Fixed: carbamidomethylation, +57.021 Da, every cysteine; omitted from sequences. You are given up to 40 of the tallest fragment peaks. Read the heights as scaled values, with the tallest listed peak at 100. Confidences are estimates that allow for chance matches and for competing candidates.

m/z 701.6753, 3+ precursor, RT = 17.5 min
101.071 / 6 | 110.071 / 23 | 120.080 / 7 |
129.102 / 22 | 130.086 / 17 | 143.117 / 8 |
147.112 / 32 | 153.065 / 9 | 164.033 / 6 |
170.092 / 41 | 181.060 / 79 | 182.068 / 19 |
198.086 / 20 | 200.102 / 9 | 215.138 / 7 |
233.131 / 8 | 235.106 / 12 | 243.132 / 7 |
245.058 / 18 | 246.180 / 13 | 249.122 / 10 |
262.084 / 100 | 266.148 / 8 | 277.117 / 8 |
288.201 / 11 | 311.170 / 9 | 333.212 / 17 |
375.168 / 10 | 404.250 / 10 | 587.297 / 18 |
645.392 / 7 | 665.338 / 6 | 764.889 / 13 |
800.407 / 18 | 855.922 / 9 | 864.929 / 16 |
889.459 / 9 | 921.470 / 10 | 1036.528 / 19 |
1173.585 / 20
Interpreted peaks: 262.08 -> b2, 147.11 -> y1, 110.07 -> imm(H), 129.10 -> y1-H2O, 1173.59 -> y10, 198.09 -> b2-CH4SO, 1036.53 -> y9, 587.30 -> y10++, 245.06 -> b2-NH3, 800.41 -> y16++, 130.09 -> y1-NH3, 333.21 -> y3, 864.93 -> y17++, 764.89 -> y15++, 246.18 -> y2, 249.12 -> int FE-CO, 404.25 -> y4, 375.17 -> b3, 921.47 -> y18++, 855.92 -> y17-H2O++, 200.10 -> int AGA, 889.46 -> y8, 311.17 -> b3-CH4SO, 277.12 -> int FE, 215.14 -> int IE-CO, 120.08 -> imm(F), 645.39 -> y6, 243.13 -> int IE, 665.34 -> y12++, 101.07 -> imm(Q)
Top candidate: NM(+15.99)IEAGAAGVHFEDQLASVK, 99%
Formula: C90H143N25O31S
Calculated mass: 2102.0103 Da
Precursor error: -2.9 ppm
Share of listed intensity explained: 71%
Backbone bonds with an ion: 13 of 19
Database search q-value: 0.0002
Measured neutral mass: 2102.004 Da

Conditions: The digesting enzyme was trypsin. The measurements used Q Exactive HF as the mass spectrometer and HCD for fragmentation.